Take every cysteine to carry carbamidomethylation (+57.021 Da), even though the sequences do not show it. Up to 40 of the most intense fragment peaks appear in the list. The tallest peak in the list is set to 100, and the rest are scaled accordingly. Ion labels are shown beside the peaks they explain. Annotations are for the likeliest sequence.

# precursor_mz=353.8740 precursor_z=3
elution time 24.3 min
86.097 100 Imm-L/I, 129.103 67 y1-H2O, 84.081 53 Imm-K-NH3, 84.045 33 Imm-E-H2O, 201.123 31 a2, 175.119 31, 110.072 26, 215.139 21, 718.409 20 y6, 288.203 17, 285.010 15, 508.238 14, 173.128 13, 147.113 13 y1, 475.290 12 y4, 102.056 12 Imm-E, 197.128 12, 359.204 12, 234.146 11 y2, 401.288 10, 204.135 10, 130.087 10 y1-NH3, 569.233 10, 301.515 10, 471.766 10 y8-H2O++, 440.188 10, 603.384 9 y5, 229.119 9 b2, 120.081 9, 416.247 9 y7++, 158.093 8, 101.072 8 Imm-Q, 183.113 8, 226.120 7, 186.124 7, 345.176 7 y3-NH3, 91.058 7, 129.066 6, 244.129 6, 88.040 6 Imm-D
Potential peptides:
  VEIDKLQSK	secure
Chemical formula: C46H82N12O16
Calculated mass: 1058.5972 Da
Error: +2.8 ppm
Share of listed intensity explained: 61%
Bonds covered: 6 of 8
Neutral mass: 1058.600 Da

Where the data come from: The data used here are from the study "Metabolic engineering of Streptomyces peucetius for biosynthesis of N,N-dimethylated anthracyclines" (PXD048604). The origin of the sample is Streptomyces peucetius subsp. caesius. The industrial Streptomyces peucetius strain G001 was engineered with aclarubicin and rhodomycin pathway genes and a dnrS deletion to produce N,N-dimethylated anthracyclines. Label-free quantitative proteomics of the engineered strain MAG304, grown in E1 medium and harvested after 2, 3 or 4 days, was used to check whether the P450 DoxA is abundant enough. Protein digestion was performed with trypsin. Peptides were fragmented with HCD and the spectra were recorded on Q Exactive HF.